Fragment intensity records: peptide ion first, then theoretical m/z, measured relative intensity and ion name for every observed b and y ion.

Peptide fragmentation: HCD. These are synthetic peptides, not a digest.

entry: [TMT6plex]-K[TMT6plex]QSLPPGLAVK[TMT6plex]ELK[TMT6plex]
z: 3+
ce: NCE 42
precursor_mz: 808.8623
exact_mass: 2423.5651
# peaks
[358.25 20] (b2 2+)
[376.28 93] (y1)
[401.76 100] (b3 2+)
[458.31 54] (b4 2+)
[488.33 9] (y4 2+)
[489.36 58] (y2)
[506.83 15] (b5 2+)
[573.39 16] (y6 2+)
[583.87 29] (b7 2+)
[587.43 75] (b1)
[618.40 46] (y3)
[640.41 17] (b8 2+)
[658.44 17] (y8 2+)
[706.97 36] (y9 2+)
[715.49 57] (b2)
[755.49 48] (y10 2+)
[802.52 90] (b3)
[915.60 85] (b4)
[975.66 25] (y4)
[1074.73 15] (y5)
[1145.77 18] (y6)
[1315.87 9] (y8)
[1412.92 17] (y9)
[1509.98 18] (y10)

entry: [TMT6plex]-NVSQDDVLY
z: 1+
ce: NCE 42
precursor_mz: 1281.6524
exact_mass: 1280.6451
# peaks
[344.21 100] (b1)
[443.28 27] (b2)
[530.31 15] (b3)
[658.37 5] (b4)
[773.40 16] (b5)
[888.43 33] (b6)

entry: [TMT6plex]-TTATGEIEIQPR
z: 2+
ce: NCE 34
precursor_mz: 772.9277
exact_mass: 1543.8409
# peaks
[175.12 11] (y1)
[272.17 44] (y2)
[331.22 60] (b1)
[400.23 14] (y3)
[432.27 34] (b2)
[503.30 40] (b3)
[513.31 78] (y4)
[604.35 28] (b4)
[642.36 11] (y5)
[661.37 15] (b5)
[755.44 48] (y6)
[790.41 90] (b6)
[884.48 6] (y7)
[903.50 33] (b7)
[941.51 33] (y8)
[1032.54 100] (b8)
[1042.55 39] (y9)
[1113.59 31] (y10)
[1145.63 33] (b9)
[1214.64 55] (y11)
[1273.68 30] (b10)

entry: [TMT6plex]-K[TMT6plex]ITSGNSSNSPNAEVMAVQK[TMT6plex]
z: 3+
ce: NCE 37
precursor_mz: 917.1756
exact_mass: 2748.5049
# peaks
[294.22 5] (b1 2+)
[302.21 7] (y3 2+)
[350.76 5] (b2 2+)
[376.28 83] (y1)
[401.28 8] (b3 2+)
[444.80 7] (b4 2+)
[504.33 98] (y2)
[530.33 28] (b6 2+)
[573.85 35] (b7 2+)
[587.43 31] (b1)
[603.40 71] (y3)
[617.36 35] (b8 2+)
[700.51 16] (b2)
[717.90 74] (b10 2+)
[766.43 5] (b11 2+)
[801.56 10] (b3)
[805.48 100] (y5)
[823.45 38] (b12 2+)
[858.97 31] (b13 2+)
[888.59 6] (b4)
[904.55 45] (y6)
[923.49 34] (b14 2+)
[945.61 7] (b5)
[973.02 8] (b15 2+)
[1033.59 25] (y7)
[1038.54 4] (b16 2+)
[1059.66 19] (b6)
[1104.63 15] (y8)
[1146.69 10] (b7)
[1218.67 9] (y9)
[1233.72 11] (b8)
[1315.72 18] (y10)
[1347.76 29] (b9)
[1434.80 21] (b10)

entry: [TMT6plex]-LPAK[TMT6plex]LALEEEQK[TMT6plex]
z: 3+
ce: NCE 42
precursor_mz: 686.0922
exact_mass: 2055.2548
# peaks
[343.25 100] (b1)
[376.28 35] (y1)
[434.80 20] (b4 2+)
[440.31 3] (b2)
[491.35 19] (b5 2+)
[504.33 22] (y2)
[511.34 5] (b3)
[526.87 23] (b6 2+)
[583.41 7] (b7 2+)
[633.38 12] (y3)
[647.93 8] (b8 2+)
[712.45 7] (b9 2+)
[762.42 13] (y4)
[773.47 4] (y9 2+)
[776.97 3] (b10 2+)
[808.98 3] (y10 2+)
[841.00 1] (b11 2+)
[857.51 31] (y11 2+)
[868.60 3] (b4)
[891.46 12] (y5)
[981.69 2] (b5)
[1004.55 10] (y6)
[1052.72 2] (b6)
[1075.58 11] (y7)
[1188.67 6] (y8)
[1294.85 1] (b8)

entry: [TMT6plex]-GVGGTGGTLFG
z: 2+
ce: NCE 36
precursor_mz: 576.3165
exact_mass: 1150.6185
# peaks
[223.11 49] (y2)
[287.19 3] (b1)
[336.19 1] (y3)
[386.26 10] (b2)
[443.28 5] (b3)
[500.30 10] (b4)
[601.35 24] (b5)
[658.37 15] (b6)
[715.39 29] (b7)
[816.44 100] (b8)
[929.53 35] (b9)

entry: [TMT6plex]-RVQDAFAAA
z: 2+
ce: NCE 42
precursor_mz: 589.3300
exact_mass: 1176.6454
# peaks
[161.09 14] (y2)
[232.13 1] (y3)
[364.72 100] (b4 2+)
[386.27 2] (b1)
[400.23 39] (b5 2+)
[473.77 44] (b6 2+)
[485.34 3] (b2)
[509.29 20] (b7 2+)
[544.81 3] (b8 2+)
[613.40 2] (b3)
[728.43 18] (b4)
[799.46 11] (b5)
[946.53 7] (b6)
[1017.57 2] (b7)

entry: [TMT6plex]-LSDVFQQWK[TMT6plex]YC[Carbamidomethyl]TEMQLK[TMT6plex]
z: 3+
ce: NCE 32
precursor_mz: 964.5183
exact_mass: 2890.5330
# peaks
[343.25 46] (b1)
[376.28 100] (y1)
[430.29 10] (b2)
[489.36 33] (y2)
[545.31 77] (b3)
[617.42 22] (y3)
[644.38 29] (b4)
[748.46 29] (y4)
[791.45 26] (b5)
[795.96 33] (b9 2+)
[829.95 20] (y9 2+)
[877.50 28] (y5)
[919.51 28] (b6)
[922.99 12] (y10 2+)
[957.50 10] (b11 2+)
[978.55 20] (y6)
[1047.57 29] (b7)
[1072.55 10] (b13 2+)
[1124.59 16] (y13 2+)
[1138.58 30] (y7)
[1174.12 27] (y14 2+)
[1202.10 26] (b15 2+)
[1233.65 13] (b8)
[1275.15 20] (y16 2+)
[1301.64 32] (y8)

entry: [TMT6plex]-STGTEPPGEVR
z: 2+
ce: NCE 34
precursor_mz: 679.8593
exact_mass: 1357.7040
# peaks
[175.12 24] (y1)
[274.19 36] (y2)
[317.20 14] (b1)
[418.25 7] (b2)
[460.25 2] (y4)
[475.27 3] (b3)
[557.30 3] (y5)
[576.32 9] (b4)
[654.36 94] (y6)
[705.36 100] (b5)
[783.40 3] (y7)
[802.41 5] (b6)
[884.45 2] (y8)
[941.47 5] (y9)
[956.49 2] (b8)
[1042.52 9] (y10)
[1085.53 17] (b9)
[1184.60 4] (b10)

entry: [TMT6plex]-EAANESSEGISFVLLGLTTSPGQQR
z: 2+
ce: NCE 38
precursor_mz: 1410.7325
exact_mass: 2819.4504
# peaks
[175.12 52] (y1)
[359.21 100] (b1)
[430.25 84] (b2)
[501.29 82] (b3)
[585.31 91] (y5)
[615.33 83] (b4)
[672.34 38] (y6)
[744.37 64] (b5)
[773.39 25] (y7)
[831.40 53] (b6)
[874.44 83] (y8)
[918.44 24] (b7)
[987.52 40] (y9)
[1044.54 90] (y10)
[1047.48 34] (b8)
[1104.50 75] (b9)
[1157.63 58] (y11)
[1217.58 58] (b10)
[1270.71 47] (y12)
[1451.69 25] (b12)
[1603.88 25] (y15)